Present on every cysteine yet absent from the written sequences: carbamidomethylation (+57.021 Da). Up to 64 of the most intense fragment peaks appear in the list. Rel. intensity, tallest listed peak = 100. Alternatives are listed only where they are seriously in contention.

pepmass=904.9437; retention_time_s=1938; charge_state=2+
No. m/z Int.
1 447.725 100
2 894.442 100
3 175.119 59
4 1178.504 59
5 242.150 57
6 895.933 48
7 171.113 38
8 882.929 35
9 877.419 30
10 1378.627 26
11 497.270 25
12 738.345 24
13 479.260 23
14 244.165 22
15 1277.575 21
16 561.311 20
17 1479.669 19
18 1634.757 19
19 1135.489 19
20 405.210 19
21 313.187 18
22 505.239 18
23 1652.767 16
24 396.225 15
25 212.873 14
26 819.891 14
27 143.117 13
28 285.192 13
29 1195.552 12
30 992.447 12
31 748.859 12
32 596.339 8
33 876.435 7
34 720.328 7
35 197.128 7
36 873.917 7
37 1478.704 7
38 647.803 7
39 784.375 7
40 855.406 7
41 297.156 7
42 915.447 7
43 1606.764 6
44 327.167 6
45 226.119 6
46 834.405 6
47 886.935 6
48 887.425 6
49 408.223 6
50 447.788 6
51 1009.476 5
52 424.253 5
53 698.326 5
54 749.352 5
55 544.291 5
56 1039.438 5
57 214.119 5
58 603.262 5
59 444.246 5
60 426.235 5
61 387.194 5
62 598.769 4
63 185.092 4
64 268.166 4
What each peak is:
mz,ion
143.117,a2
171.113,b2
175.119,y1
214.119,AAA internal
242.150,b3
285.192,a4
313.187,b4
387.194,y3-H2O
396.225,b5-H2O
405.210,y3
497.270,b6-H2O
505.239,y8 2+
544.291,y4-NH3
561.311,y4
596.339,b7-H2O
647.803,y11 2+
698.326,y12 2+
748.859,y13 2+
784.375,y14 2+
819.891,y15 2+
855.406,y16 2+
876.435,y7-H2O
877.419,y7-NH3
894.442,y7
895.933,precursor-H2O 2+
915.447,b10
992.447,y8-NH3
1009.476,y8
1178.504,y10-NH3
1195.552,y10
1277.575,y11-NH3
1378.627,y12-NH3
1478.704,y13-H2O
1479.669,y13-NH3
1606.764,a16
1634.757,b16
Interpretation: VAAATTVGEDGFERTER
Assignment confidence: 99%
Competing matches: -
Monoisotopic mass: 1807.8701 Da
Matched intensity: 67%
Bonds covered: 12 of 16
Stretches of unproven order: G8-E9, G11-E13, T15-E16

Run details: Source species: Hyphomicrobium sp. MC8b. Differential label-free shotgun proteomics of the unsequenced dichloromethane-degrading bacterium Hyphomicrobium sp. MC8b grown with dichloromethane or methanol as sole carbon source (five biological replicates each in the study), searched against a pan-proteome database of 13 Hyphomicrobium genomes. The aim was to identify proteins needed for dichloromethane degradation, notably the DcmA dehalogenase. Cleaved with trypsin. What were the spectra measured on? Q Exactive HF.